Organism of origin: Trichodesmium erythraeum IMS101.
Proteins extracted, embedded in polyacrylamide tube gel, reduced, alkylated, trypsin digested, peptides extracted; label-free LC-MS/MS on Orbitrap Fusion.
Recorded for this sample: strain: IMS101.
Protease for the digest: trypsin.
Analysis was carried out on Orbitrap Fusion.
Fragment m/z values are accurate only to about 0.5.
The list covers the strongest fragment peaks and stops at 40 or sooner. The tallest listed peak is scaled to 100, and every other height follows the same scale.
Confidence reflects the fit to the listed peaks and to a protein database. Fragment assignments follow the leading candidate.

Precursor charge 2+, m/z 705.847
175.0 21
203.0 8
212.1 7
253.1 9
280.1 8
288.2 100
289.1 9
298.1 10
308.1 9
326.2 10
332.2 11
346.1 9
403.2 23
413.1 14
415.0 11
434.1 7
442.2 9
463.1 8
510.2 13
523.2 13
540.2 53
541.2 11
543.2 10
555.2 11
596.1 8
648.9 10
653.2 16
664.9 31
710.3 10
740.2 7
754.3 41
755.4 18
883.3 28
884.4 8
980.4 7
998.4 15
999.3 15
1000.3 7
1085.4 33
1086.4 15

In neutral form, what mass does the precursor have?
First m/z − 1.00728, then × 2: 1409.679 Da.

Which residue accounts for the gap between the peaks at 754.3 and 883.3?
Peak-to-peak difference 129.0; matches glutamate (E), residue mass 129.0.

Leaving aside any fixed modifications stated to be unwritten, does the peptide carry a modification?
Yes, list cyclisation to pyroglutamate on the N-terminus.

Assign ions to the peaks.
175.0,y1
288.2,y2
403.2,y3
540.2,y4
653.2,y5
754.3,y6
883.3,y7
442.2,y7(2+)
998.4,y8
1085.4,y9
543.2,y9(2+)
326.2,b3
413.1,b4
523.2,y4-NH3
308.1,b3-H2O
510.2,b5-H2O
740.2,b7-H2O
298.1,a3
541.2,y4 iso1
755.4,y6 iso1
884.4,y7 iso1
1086.4,y9 iso1

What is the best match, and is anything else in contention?
[Gln->pyro-Glu]-QTLSDETIHDIR
Match probability: 99%

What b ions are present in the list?
b3 and b4.

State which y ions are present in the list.
y1, y2, y3, y4, y5, y6, y7, y8 and y9.